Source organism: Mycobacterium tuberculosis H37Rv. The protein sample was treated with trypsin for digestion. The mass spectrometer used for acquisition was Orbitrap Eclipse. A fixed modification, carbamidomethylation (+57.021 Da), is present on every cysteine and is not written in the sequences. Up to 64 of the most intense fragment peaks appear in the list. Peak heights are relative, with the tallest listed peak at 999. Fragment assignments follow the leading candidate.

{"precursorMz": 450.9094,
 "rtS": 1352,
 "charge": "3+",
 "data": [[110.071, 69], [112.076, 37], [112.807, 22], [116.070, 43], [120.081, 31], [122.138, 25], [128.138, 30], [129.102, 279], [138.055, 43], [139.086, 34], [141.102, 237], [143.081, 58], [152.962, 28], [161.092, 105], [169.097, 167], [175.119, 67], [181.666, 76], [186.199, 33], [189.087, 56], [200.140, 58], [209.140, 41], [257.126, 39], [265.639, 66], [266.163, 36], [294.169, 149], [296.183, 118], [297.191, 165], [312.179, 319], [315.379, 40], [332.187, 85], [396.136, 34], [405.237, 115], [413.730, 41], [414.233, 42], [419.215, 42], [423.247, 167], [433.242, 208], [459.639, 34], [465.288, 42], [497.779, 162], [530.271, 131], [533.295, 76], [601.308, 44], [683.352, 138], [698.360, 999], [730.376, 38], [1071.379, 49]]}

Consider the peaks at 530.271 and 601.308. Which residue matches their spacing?
gap=71.037; residue=alanine (A); residue mass=71.037

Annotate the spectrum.
161.092: a2, 175.119: y1, 189.087: b2, 257.126: y5-NH3 2+, 265.639: y5 2+, 297.191: internal PAK, 413.730: y8 2+, 414.233: y8 2+ M+1, 497.779: y10 2+, 530.271: y5, 533.295: y11 2+, 601.308: y6, 698.360: y7

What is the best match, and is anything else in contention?
TSPAPAKPAPNSGR
P(correct): 99%